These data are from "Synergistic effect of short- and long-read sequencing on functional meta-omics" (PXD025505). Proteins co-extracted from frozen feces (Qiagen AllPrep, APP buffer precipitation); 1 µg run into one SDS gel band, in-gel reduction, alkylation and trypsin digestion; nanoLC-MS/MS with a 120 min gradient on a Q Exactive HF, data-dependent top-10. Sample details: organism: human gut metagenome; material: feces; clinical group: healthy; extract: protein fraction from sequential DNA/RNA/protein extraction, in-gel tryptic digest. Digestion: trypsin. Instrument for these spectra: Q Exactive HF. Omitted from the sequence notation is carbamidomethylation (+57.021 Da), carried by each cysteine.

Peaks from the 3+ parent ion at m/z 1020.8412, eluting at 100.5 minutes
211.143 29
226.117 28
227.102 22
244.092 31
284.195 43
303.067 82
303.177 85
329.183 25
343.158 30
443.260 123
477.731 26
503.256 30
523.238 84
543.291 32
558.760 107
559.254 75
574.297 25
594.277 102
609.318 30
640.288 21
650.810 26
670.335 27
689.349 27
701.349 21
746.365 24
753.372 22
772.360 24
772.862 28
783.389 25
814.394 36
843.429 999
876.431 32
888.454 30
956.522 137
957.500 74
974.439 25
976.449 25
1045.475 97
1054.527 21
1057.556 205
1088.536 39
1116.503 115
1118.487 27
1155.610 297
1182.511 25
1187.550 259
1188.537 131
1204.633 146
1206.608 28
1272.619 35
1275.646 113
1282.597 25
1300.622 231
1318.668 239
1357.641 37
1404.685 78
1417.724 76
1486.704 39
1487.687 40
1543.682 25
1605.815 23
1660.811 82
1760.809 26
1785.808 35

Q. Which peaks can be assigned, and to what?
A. 211.143 -> int IP, 244.092 -> int GEG, 303.177 -> y2, 503.256 -> y4, 523.238 -> b10^2, 543.291 -> b5, 558.760 -> b11^2, 594.277 -> b12^2, 650.810 -> b13^2, 670.335 -> b14-H2O^2, 689.349 -> y6, 746.365 -> y7, 772.360 -> b16^2, 772.862 -> b16^2 M+1, 814.394 -> b8, 843.429 -> y8, 956.522 -> y9, 974.439 -> b9, 1045.475 -> b10, 1057.556 -> y10, 1116.503 -> b11, 1187.550 -> b12, 1204.633 -> y11, 1275.646 -> y12, 1282.597 -> b13-H2O, 1300.622 -> b13, 1357.641 -> b14, 1404.685 -> y13, 1486.704 -> b15, 1785.808 -> b18

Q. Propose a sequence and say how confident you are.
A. RGLTDAAECAAAIGEGLEAFTIPGSVAEQR
Posterior probability: 99%